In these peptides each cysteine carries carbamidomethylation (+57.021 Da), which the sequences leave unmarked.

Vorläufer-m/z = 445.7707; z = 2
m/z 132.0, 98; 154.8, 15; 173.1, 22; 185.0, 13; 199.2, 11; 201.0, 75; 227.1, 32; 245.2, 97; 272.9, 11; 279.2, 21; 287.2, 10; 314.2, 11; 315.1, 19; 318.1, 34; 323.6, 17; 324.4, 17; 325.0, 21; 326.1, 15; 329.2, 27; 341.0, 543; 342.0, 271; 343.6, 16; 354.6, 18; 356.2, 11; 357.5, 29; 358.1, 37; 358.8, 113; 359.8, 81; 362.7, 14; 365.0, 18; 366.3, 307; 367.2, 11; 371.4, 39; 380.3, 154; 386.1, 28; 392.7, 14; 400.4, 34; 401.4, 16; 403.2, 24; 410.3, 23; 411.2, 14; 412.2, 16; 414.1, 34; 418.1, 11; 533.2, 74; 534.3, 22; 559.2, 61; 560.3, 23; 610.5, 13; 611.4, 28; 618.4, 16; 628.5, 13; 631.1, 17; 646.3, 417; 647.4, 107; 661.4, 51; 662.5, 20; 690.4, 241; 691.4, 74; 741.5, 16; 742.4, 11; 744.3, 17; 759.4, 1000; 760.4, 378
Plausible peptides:
1) AEKGFLLL (prob. 99%)
PTMs: none | Chemical formula: C43H71N9O11 | Calculated monoisotopic mass: 889.5273 Da | Precursor error: -0.5 ppm | Explained intensity: 57% | Bonds covered: 7 of 7 | Source protein: Thrombospondin-1 (THBS1, P07996) | Residues: 84-91 | Protein's organism: Homo sapiens | Neutral mass: 889.527 Da | Cleavage: one end was not made by the enzyme
Identified fragments:
132.0 y1
245.2 y2
690.4 y6
410.3 y7 2+
201.0 b2
329.2 b3
386.1 b4
533.2 b5
646.3 b6
759.4 b7
380.3 b7 2+
227.1 y2-H2O
173.1 a2
534.3 b5 iso1
647.4 b6 iso1
691.4 y6 iso1
760.4 b7 iso1

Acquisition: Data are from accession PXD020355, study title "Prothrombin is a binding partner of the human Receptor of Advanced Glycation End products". The sample comes from Homo sapiens. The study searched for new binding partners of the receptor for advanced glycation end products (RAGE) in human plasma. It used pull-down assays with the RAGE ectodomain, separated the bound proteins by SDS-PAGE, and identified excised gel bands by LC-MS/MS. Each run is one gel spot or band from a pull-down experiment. Pull-down from human plasma with the RAGE ectodomain, SDS-PAGE, in-gel reduction/alkylation, sequential trypsin then chymotrypsin digestion; nanoLC on a C18 PepMap column, LTQ-Orbitrap XL, positive ESI, DDA with top-9 CID. Conditions of this sample: material: plasma; extract: pull-down eluate, SDS-PAGE gel band, trypsin and chymotrypsin in-gel digest; fraction: gel spot 27. Proteins were digested with trypsin. The experiment used CID for fragmentation. The fragment scans are low resolution (about ±0.5 m/z).